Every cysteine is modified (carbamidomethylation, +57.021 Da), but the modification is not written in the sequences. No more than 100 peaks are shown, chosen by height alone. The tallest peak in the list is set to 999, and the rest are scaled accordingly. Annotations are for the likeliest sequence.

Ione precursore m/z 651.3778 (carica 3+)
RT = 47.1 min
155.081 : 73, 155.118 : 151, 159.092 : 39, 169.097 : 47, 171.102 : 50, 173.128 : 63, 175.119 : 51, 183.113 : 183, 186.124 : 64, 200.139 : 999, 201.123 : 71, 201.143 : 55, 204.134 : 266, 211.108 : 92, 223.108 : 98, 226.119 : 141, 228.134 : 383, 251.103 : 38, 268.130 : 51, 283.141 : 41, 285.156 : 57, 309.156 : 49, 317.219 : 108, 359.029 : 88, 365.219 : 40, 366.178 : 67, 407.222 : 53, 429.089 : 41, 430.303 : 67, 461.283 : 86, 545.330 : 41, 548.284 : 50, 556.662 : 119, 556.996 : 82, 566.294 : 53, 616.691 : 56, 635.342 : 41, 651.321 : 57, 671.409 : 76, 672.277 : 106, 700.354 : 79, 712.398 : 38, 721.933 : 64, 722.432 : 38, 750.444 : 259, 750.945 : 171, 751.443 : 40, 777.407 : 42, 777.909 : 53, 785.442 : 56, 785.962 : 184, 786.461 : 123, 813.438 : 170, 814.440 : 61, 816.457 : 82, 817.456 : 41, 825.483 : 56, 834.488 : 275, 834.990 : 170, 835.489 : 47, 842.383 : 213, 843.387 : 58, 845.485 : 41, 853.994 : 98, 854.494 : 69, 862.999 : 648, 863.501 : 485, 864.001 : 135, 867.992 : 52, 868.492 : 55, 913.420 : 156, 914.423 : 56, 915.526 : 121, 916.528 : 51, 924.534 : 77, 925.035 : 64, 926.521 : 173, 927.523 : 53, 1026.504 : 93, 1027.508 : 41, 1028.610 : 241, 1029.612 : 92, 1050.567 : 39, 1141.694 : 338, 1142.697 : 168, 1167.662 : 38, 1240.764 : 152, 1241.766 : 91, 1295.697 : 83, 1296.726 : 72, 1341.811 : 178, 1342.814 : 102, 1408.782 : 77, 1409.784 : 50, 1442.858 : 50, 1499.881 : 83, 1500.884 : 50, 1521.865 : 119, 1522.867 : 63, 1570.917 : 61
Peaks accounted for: internal GP 155.081 | internal PA 169.097 | internal TV-28 173.128 | internal TV-18 183.113 | y2-18 186.124 | a2 200.139 | internal TV 201.123 | a2 isotope 201.143 | y2 204.134 | b2-17 211.108 | internal GPA 226.119 | b2 228.134 | b3-17 268.130 | internal GPAG 283.141 | b3 285.156 | y3 317.219 | y4 430.303 | y5 545.330 | y16^3+ 556.662 | y16^3+ isotope 556.996 | y12^2+ 671.409 | y13^2+ 721.933 | y13^2+ isotope 722.432 | y14^2+ 750.444 | y14^2+ isotope 750.945 | y14^2+ 2nd isotope 751.443 | y15^2+ 785.962 | y15^2+ isotope 786.461 | y7 816.457 | y7 isotope 817.456 | y16-18^2+ 825.483 | y16^2+ 834.488 | y16^2+ isotope 834.990 | y16^2+ 2nd isotope 835.489 | y17-18^2+ 853.994 | y17-18^2+ isotope 854.494 | y17^2+ 862.999 | y17^2+ isotope 863.501 | y17^2+ 2nd isotope 864.001 | y8 915.526 | y8 isotope 916.528 | y9 1028.610 | y9 isotope 1029.612 | y10 1141.694 | y10 isotope 1142.697 | y11 1240.764 | y11 isotope 1241.766 | y12 1341.811 | y12 isotope 1342.814 | y13 1442.858 | y14 1499.881 | y14 isotope 1500.884 | y15 1570.917
Ranking:
- NIGPAGTTVIIVRDDLIGK (confidence 99%)
Molecular formula: C86H150N24O27 | Calculated monoisotopic mass: 1951.1102 Da | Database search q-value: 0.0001 | From protein: Phosphoserine aminotransferase (Psat, Q9VAN0) | Residues: 195-213 | Order not fixed by the main ion series: N1-I2, R13-D14, G18-K19

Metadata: The sample comes from Drosophila melanogaster. Enzyme: trypsin. Note that the data were acquired on Orbitrap Eclipse with HCD fragmentation.